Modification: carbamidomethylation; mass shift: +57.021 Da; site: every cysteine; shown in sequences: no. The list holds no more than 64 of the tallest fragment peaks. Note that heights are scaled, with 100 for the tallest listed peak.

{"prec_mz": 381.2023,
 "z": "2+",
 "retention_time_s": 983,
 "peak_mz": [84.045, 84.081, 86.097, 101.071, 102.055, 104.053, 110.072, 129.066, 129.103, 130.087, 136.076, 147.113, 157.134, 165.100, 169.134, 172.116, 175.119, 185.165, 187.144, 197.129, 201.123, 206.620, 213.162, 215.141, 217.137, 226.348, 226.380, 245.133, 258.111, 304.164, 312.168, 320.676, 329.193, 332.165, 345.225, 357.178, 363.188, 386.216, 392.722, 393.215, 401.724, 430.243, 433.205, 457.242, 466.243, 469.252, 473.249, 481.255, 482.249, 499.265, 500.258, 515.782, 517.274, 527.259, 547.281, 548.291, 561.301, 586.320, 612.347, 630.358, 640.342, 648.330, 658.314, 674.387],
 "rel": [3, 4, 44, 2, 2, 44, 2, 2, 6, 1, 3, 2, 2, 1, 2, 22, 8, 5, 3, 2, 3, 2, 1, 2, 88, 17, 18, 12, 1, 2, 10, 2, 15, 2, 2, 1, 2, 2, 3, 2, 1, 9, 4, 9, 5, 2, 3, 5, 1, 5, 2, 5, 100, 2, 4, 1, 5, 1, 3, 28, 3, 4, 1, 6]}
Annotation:
- imm L/I, 86.097
- imm M, 104.053
- y1, 175.119
- internal LS, 201.123
- y4-H2O^2+, 206.620
- a2, 217.137
- b2, 245.133
- y3-NH3, 312.168
- y3, 329.193
- b3, 332.165
- y4, 430.243
- y5-H2O, 499.265
- y5, 517.274
- y6-H2O, 612.347
- y6, 630.358
Candidate sequences:
1. MLSTPGR, 99%
Molecular formula: C31H56N10O10S
Bonds covered: 5 of 6
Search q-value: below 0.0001

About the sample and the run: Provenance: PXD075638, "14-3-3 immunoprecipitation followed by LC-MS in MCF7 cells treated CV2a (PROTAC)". The sample was obtained from Homo sapiens. Sample conditions: strain: MCF7; material: cells; extract: pan-14-3-3 immunoprecipitation. The enzyme used for digestion was trypsin. Recorded with HCD fragmentation (instrument: Orbitrap Exploris 480).